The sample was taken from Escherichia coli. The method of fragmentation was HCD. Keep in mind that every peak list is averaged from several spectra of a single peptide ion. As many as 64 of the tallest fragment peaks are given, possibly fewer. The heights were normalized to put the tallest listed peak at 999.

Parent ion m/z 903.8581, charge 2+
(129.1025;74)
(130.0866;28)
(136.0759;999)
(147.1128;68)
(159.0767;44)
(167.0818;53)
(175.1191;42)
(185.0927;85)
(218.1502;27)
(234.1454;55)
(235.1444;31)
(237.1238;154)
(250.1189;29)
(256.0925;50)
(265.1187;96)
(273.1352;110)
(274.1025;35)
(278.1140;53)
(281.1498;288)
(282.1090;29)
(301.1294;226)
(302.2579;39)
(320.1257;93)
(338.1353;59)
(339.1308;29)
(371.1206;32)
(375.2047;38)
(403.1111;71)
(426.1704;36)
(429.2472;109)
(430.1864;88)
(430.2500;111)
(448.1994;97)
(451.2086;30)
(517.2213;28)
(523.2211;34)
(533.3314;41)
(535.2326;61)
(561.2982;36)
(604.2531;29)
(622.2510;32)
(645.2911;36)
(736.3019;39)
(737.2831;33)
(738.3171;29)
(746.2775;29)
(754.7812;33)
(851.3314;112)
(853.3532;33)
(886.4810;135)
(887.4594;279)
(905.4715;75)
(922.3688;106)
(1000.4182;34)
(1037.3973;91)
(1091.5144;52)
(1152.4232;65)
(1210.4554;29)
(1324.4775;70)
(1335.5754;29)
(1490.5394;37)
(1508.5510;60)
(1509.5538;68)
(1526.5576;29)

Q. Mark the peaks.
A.
281.1498: y2+
301.1294: b2+
448.1994: b3+
535.2326: b4+
736.3019: b6+
851.3314: b7+
922.3688: b8+
1037.3973: b9+
1152.4232: b10+
1324.4775: b12+
1526.5576: b14+
430.1864: b3-H2O+
517.2213: b4-H2O+
604.2531: b5-H2O+
1508.5510: b14-H2O+
1509.5538: b14-NH3+
754.7812: b14-H2O++
273.1352: a2+
237.1238: int TY-CO
256.0925: int GDT-H2O
265.1187: int TY
274.1025: int GDT
403.1111: int DDGD
136.0759: Y immonium

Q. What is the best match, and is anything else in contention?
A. HYFSSNDADDGDTTYV
Probability: 99%

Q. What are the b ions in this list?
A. b2, b3, b4, b6, b7, b8, b9, b10, b12 and b14.

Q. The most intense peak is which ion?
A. Ion: Y immonium. m/z: 136.0759. Corresponds to the immonium ion of tyrosine.

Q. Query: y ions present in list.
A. y2.